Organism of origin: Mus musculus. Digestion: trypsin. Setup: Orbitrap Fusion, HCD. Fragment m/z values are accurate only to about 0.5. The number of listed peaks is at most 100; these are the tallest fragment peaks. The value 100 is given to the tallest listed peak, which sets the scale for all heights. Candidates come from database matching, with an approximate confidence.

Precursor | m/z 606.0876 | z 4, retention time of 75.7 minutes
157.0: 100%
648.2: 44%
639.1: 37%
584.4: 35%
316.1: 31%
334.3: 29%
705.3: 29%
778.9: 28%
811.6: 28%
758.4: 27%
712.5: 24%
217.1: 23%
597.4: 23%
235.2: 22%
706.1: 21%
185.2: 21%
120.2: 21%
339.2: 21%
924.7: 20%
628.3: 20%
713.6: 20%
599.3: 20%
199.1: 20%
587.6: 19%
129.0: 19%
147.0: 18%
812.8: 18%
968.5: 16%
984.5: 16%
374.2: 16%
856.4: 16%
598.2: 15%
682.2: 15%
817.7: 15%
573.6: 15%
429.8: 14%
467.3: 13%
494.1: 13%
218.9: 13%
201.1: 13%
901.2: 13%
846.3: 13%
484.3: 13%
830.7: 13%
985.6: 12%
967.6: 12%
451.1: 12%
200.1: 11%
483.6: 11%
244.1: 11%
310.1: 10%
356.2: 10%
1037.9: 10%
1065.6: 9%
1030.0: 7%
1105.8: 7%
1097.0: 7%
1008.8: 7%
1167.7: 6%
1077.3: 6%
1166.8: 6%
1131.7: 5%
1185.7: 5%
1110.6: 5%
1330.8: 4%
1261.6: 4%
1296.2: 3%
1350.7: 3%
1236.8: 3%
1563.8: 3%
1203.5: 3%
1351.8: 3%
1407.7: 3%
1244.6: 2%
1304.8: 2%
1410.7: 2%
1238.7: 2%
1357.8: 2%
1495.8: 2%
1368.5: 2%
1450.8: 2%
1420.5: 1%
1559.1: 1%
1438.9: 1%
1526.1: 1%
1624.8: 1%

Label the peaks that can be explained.
147.0 -> y1 +K | 374.2 -> y3 +KV | 244.1 -> y4²⁺ +I | 584.4 -> y5 +P | 712.5 -> y6 +K | 811.6 -> y7 +V | 924.7 -> y8 +I | 1166.8 -> y10 +EL | 648.2 -> y11²⁺ +Q | 705.3 -> y12²⁺ +D | 778.9 -> y13²⁺ +F | 901.2 -> y15²⁺ +ED | 235.2 -> b2 +FS | 334.3 -> b3 +V | 628.3 -> b11²⁺ | 968.5 -> b17²⁺ | 129.0 -> y1-H2O | 356.2 -> y3-H2O | 639.1 -> y11-H2O²⁺ | 217.1 -> b2-H2O | 316.1 -> b3-H2O | 984.5 -> a9 | 120.2 -> immonium F

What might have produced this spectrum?
FSVISSEDFDQELIVKPIKVK
Reliability: secure
Close rivals: none

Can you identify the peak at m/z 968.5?
Peak at m/z 968.5, assigned b17²⁺: the first 17 residues (FSVISSEDFDQELIVKP), charge 2+.